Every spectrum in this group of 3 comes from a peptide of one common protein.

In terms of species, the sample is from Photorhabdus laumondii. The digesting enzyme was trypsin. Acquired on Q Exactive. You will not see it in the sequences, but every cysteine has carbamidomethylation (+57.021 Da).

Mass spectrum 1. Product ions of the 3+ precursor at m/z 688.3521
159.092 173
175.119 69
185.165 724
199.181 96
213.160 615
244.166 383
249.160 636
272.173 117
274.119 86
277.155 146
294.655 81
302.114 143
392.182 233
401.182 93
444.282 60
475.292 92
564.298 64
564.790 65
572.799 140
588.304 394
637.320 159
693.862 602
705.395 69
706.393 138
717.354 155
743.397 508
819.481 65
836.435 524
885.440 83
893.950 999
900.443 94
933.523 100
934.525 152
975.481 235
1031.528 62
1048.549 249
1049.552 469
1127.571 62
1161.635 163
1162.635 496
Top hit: LYDWVLENITIDCRPR
How sure: confident, 99%
Could also be: none
Fragment ions:
159.092 173 imm. W
175.119 69 y1+
185.165 724 internal-VL-CO
199.181 96 n/a
213.160 615 internal-VL
244.166 383 n/a
249.160 636 a2+
272.173 117 y2+
274.119 86 internal-DW-CO
277.155 146 b2+
294.655 81 y4++
302.114 143 internal-DW
392.182 233 b3+
401.182 93 internal-DWV
444.282 60 n/a
475.292 92 n/a
564.298 64 n/a
564.790 65 n/a
572.799 140 y9++
588.304 394 y4+
637.320 159 y10++
693.862 602 y11++
705.395 69 n/a
706.393 138 n/a
717.354 155 n/a
743.397 508 y12++
819.481 65 n/a
836.435 524 y13++
885.440 83 y14-NH3++
893.950 999 y14++
900.443 94 y7-NH3+
933.523 100 n/a
934.525 152 n/a
975.481 235 y15++
1031.528 62 n/a
1048.549 249 n/a
1049.552 469 n/a
1127.571 62 y9-NH3+
1161.635 163 n/a
1162.635 496 n/a

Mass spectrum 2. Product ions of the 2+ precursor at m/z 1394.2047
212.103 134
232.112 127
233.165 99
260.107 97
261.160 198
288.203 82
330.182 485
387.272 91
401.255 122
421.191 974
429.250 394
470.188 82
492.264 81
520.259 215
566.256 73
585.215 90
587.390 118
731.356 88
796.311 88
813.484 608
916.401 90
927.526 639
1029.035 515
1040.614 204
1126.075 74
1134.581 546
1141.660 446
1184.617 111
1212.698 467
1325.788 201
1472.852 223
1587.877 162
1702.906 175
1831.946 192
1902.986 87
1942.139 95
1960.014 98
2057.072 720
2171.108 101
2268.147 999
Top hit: LFCVPNPGAEDDFLATINPESLVIR
How sure: confident, 99%
Could also be: none
Fragment ions:
212.103 134 internal-PN
232.112 127 internal-CV-CO
233.165 99 a2+
260.107 97 internal-CV
261.160 198 b2+
288.203 82 y2+
330.182 485 n/a
387.272 91 y3+
401.255 122 n/a
421.191 974 b3+
429.250 394 n/a
470.188 82 internal-PGAED
492.264 81 a4+
520.259 215 b4+
566.256 73 internal-PNPGAE
585.215 90 internal-PGAEDD
587.390 118 y5+
731.356 88 b6+
796.311 88 n/a
813.484 608 y7+
916.401 90 n/a
927.526 639 y8+
1029.035 515 y19++
1040.614 204 y9+
1126.075 74 y21-NH3++
1134.581 546 y21++
1141.660 446 y10+
1184.617 111 n/a
1212.698 467 y11+
1325.788 201 y12+
1472.852 223 y13+
1587.877 162 y14+
1702.906 175 y15+
1831.946 192 y16+
1902.986 87 y17+
1942.139 95 n/a
1960.014 98 y18+
2057.072 720 y19+
2171.108 101 y20+
2268.147 999 y21+

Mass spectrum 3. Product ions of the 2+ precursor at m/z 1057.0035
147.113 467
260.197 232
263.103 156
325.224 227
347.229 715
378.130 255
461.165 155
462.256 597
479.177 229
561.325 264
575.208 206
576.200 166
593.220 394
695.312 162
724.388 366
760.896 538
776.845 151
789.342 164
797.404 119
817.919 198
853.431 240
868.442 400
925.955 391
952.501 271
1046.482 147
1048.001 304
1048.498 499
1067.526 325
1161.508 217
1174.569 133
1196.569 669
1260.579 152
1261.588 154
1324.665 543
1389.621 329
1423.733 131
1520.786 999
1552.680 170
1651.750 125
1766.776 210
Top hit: FDDTNPVKEDVEYVDSIK
How sure: confident, 99%
Could also be: none
Fragment ions:
147.113 467 y1+
260.197 232 y2+
263.103 156 b2+
325.224 227 internal-PVK
347.229 715 y3+
378.130 255 b3+
461.165 155 b4-H2O+
462.256 597 y4+
479.177 229 b4+
561.325 264 y5+
575.208 206 b5-H2O+
576.200 166 b5-NH3+
593.220 394 b5+
695.312 162 b12++
724.388 366 y6+
760.896 538 y13++
776.845 151 b13++
789.342 164 b7+
797.404 119 n/a
817.919 198 y14++
853.431 240 y7+
868.442 400 y15++
925.955 391 y16++
952.501 271 y8+
1046.482 147 b9+
1048.001 304 p-H2O++
1048.498 499 p-NH3++
1067.526 325 y9+
1161.508 217 b10+
1174.569 133 n/a
1196.569 669 y10+
1260.579 152 b11+
1261.588 154 b11+ 13C
1324.665 543 y11+
1389.621 329 b12+
1423.733 131 y12+
1520.786 999 y13+
1552.680 170 b13+
1651.750 125 b14+
1766.776 210 b15+

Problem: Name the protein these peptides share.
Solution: Glutamine--tRNA ligase (glnS, Q7N743).

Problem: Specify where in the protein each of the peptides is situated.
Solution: FDDTNPVKEDVEYVDSIK (66-83), LYDWVLENITIDCRPR (240-255), LFCVPNPGAEDDFLATINPESLVIR (476-500).

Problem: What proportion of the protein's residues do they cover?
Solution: The covered part amounts to 59 of 555 residues (11%).